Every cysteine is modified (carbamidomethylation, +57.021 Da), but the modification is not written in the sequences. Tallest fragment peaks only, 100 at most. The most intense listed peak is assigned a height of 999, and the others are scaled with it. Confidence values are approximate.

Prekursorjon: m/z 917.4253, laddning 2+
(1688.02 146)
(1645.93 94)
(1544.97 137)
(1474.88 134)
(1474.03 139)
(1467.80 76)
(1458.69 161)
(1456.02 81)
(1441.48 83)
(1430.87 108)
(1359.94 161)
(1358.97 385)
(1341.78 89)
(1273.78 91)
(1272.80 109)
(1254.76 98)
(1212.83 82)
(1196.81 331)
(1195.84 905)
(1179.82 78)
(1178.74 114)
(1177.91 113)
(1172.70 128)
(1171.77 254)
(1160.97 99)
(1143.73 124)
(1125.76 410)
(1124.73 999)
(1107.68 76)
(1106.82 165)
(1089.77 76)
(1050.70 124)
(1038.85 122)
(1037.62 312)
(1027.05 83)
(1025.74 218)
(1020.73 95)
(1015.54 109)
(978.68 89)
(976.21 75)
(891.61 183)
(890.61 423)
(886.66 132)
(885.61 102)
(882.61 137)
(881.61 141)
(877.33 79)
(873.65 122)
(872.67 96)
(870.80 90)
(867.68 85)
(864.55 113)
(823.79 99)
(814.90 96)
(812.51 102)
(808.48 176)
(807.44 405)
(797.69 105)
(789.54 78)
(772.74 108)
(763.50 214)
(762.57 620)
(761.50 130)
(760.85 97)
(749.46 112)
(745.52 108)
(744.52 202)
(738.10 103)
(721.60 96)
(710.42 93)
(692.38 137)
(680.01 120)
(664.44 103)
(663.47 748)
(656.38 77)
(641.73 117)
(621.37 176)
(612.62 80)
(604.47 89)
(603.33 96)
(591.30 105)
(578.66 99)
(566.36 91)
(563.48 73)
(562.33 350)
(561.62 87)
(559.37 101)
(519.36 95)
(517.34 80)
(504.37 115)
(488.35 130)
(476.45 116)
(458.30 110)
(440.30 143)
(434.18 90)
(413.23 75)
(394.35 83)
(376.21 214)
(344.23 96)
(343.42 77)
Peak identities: 1124.73 -> y10, 1195.84 -> y11, 663.47 -> y6, 762.57 -> y7, 890.61 -> y8, 1125.76 -> y10 M+1, 1358.97 -> y12, 562.33 -> y5, 1196.81 -> y11 M+1, 1037.62 -> y9, 1171.77 -> b11, 763.50 -> y7 M+1, 376.21 -> y3, 744.52 -> y7-H2O, 891.61 -> y8 M+1, 621.37 -> b6-H2O, 1458.69 -> b14, 1359.94 -> y12 M+1, 1688.02 -> b16, 1474.03 -> y13, 1544.97 -> y14, 692.38 -> b7-H2O, 1474.88 -> y13 M+1, 488.35 -> y4-NH3, 1172.70 -> b11 M+1, 680.01 -> y12++, 476.45 -> b5, 1178.74 -> y11-NH3, 458.30 -> b5-H2O, 1272.80 -> b12, 745.52 -> y7-H2O M+1, 797.69 -> b8, 664.44 -> y6 M+1, 823.79 -> y15++, 1254.76 -> b12-H2O, 1645.93 -> y15, 710.42 -> b7, 1273.78 -> b12 M+1, 1341.78 -> y12-NH3, 1179.82 -> y11-NH3 M+1, 343.42 -> b4-H2O, 563.48 -> y5 M+1
Candidates, best first:
#1 TSTADYASFKVTGENDK [near certain, 99%]
Molecular formula: C78H120N20O31; Calculated mass: 1832.8428 Da; Mass error: -3.7 ppm; Explained intensity: 60%; Bonds covered: 13 of 16; Stretches of unproven order: T1-S2, G13-E14, N15-D16

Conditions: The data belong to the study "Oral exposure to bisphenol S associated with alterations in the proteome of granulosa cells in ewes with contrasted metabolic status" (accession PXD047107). Sample from Ovis aries. The peptides result from digestion with trypsin. Acquisition instrument: LTQ Orbitrap Velos. Fragments were measured at unit resolution, so match them within 0.5 m/z.